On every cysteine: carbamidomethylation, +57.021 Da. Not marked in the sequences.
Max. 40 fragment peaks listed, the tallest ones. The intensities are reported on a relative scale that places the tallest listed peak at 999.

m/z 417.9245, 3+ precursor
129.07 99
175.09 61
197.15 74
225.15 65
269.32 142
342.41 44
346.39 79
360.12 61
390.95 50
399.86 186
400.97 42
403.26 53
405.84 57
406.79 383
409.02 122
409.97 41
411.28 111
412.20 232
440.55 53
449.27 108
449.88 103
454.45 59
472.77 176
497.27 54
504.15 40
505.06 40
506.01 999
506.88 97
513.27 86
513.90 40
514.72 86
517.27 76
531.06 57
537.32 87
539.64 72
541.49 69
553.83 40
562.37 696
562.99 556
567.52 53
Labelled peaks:
ion	m/z
y1	175.09
y4	537.32
y4++	269.32
y6++	399.86
y7++	449.27
y8++	506.01
y9++	562.37
b4	454.45
b7++	406.79
b2-NH3	225.15
parent-H2O+++	412.20
Peptide candidates:
* KLLVFNPHKR, probability 99%
Calculated monoisotopic mass: 1250.7612 Da; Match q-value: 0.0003; Species: Chlamydomonas reinhardtii; Precursor neutral mass: 1250.752 Da; Residues the ladder does not order: F5-N6, H8-K9

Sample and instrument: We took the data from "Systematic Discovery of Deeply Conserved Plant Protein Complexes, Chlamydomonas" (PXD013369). In terms of species, the sample is from Chlamydomonas reinhardtii. Recorded for this sample: run type: fraction series; strain: UTEX 2337 (cell wall-less); material: whole cells; extract: nuclear extract (CelLytic PN kit); method: size exclusion fractionation (BioSep-SEC-s4000), Orbitrap Fusion; fraction: 34. enzyme=trypsin. Fragments were measured at unit resolution, so match them within 0.5 m/z.